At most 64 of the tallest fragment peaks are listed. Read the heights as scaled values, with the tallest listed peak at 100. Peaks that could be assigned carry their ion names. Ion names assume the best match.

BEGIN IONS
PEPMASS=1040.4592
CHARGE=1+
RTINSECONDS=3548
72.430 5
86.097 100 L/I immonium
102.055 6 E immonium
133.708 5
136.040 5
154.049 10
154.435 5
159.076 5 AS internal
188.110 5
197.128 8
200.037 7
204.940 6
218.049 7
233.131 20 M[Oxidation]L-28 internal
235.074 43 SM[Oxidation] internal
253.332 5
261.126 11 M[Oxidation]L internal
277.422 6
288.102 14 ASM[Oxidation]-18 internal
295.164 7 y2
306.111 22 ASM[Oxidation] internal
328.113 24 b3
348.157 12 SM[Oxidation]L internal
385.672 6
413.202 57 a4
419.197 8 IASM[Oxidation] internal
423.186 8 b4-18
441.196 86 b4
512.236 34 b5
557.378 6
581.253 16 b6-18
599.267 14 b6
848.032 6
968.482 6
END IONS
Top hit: [Gln->pyro-Glu]-QSEIASM[Oxidation]LY
How sure: 99%
Modifications: cyclisation to pyroglutamate on the N-terminus and oxidation on M7 | Mass error: -1.2 ppm | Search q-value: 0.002 | Protein: KN motif and ankyrin repeat domain-containing protein 2 (KANK2, Q63ZY3) | Location: 818-826 | Protein's organism: Homo sapiens | Observed mass: 1039.452 Da

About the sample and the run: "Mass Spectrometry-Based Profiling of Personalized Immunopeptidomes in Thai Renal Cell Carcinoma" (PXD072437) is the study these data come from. The sample was obtained from Homo sapiens. Sample conditions: material: kidney tumour tissue; clinical group: renal cell carcinoma; extract: HLA class I immunopeptides (W6/32 immunoprecipitation); fraction: 5. No protease was used to prepare these peptides. The spectra were recorded on Q Exactive HF.